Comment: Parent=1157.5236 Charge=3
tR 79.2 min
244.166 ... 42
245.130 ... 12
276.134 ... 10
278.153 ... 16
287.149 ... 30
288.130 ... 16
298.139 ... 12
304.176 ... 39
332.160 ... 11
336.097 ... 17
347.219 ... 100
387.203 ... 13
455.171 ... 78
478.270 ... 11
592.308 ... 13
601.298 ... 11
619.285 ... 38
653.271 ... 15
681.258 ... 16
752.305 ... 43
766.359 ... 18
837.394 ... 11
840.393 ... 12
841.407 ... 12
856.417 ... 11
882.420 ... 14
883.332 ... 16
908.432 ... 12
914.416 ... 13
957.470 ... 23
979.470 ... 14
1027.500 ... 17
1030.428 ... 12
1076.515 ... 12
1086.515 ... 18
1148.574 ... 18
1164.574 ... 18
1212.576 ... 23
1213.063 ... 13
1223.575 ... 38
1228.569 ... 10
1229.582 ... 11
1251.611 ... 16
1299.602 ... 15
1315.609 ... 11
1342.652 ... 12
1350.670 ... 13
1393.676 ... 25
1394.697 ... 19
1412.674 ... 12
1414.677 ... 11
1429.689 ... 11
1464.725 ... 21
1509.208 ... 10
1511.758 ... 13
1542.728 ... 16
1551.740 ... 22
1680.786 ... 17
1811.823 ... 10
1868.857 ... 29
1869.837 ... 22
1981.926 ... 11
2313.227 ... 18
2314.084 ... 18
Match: FRC[Trioxidation]PEAMFQPSFLGMESAGIHETTYNSIMK
Confidence: 0.90
Alternative assignments: none
Elemental formula: C151H228N38O48S4; Matched intensity: 47%; Backbone bonds with an ion: 20 of 29; Neutral mass: 3469.549 Da; Residues whose order the peaks leave open: F1-R2, P4-E5, Q9-F12, G19-I20, T24-Y25, S27-I28, M29-K30
Annotation:
b3	455.171
b6	752.305
b2	304.176
y10	1223.575
b2-NH3	287.149
y17	1868.857
y12	1393.676
y22-NH3(2+)	1212.576
y8	957.470
y14	1551.740
y13	1464.725
y9	1086.515
y15	1680.786
b7	883.332
y2	278.153
b5	681.258
a5	653.271
y5	592.308
b8	1030.428
PEA internal	298.139
IM internal	245.130
PSF internal	332.160
y7	856.417
y4	478.270
y18	1981.926
y16	1811.823
FQ internal	276.134

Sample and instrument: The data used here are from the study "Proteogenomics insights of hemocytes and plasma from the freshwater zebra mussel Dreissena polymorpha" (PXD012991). This one is from Dreissena polymorpha. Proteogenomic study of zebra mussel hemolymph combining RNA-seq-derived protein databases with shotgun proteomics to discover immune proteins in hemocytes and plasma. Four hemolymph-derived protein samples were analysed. Cleaved with trypsin. Acquired on Q Exactive.